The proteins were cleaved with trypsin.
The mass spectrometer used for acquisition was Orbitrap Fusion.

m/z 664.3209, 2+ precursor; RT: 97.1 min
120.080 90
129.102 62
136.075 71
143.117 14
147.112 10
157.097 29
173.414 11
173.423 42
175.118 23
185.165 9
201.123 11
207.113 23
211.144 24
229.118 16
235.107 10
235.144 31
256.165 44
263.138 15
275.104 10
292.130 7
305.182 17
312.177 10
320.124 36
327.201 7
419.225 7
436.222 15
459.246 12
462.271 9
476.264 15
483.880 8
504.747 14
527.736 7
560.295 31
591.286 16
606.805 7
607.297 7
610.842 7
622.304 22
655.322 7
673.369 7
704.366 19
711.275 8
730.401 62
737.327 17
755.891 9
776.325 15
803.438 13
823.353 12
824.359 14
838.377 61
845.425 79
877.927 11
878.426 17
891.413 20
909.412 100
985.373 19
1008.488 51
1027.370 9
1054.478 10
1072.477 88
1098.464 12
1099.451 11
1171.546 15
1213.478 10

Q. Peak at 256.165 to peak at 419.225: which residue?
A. Between the peaks lies a gap of 163.060, matching tyrosine (Y), for which the residue mass is 163.063.

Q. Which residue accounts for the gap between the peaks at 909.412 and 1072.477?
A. The spacing of 163.065 matches tyrosine (Y), whose residue mass is 163.063.

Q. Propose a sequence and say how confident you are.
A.
1) GVVYATDWMGTK - 99%

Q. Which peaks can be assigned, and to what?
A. {"y1": 147.112, "y3": 305.182, "y4": 436.222, "y5": 622.304, "y6": 737.327, "y7": 838.377, "y8": 909.412, "y9": 1072.477, "y10": 1171.546, "b2": 157.097, "b3": 256.165, "b4": 419.225, "y9-18^2": 527.736, "a2": 129.102, "parent-18^2": 655.322, "int YA-28": 207.113, "int YA": 235.107, "int VY-28": 235.144, "int VY": 263.138, "imm(Y)": 136.075}

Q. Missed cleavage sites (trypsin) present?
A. It has none.

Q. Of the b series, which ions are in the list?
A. b2, b3 and b4.

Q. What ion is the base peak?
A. The peak at m/z 909.412 is assigned to y8, which represents the last 8 residues (ATDWMGTK), charge 1+.

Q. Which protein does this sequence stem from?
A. Basic membrane protein (CLOSTASPAR_02179, C0CYV2, [Clostridium] asparagiforme), residues 323 to 334.